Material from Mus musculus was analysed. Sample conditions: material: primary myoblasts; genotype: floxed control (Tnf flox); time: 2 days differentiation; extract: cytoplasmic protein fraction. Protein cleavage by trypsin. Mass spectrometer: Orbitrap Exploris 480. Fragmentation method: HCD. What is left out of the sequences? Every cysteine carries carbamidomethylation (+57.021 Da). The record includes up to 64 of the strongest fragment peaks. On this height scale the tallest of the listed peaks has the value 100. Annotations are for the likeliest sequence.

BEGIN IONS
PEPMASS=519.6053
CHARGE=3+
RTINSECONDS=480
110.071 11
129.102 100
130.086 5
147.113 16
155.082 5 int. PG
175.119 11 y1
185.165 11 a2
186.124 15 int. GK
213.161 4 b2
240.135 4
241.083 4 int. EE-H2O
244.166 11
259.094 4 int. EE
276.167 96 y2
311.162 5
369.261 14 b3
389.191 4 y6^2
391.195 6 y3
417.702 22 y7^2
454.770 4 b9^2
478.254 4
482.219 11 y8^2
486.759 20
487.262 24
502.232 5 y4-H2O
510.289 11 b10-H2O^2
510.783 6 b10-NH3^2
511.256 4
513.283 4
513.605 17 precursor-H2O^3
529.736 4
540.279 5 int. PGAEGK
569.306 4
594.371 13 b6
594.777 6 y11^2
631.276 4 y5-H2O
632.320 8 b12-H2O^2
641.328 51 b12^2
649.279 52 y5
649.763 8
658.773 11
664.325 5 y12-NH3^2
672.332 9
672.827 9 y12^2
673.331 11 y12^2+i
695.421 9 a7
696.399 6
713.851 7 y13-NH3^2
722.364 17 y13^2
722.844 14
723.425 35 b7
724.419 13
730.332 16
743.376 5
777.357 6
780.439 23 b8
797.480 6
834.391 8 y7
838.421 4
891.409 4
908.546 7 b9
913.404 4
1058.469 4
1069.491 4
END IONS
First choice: IVRPGAEGKEEDTR
Confidence in the match: 0.99
Other possibilities: -
Calculated mass: 1555.7954 Da | Backbone bonds with an ion: 10 of 13 | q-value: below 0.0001 | Protein match: Protein OS-9 (Os9, Q8K2C7) | Protein's organism: Mus musculus | Neutral mass: 1555.794 Da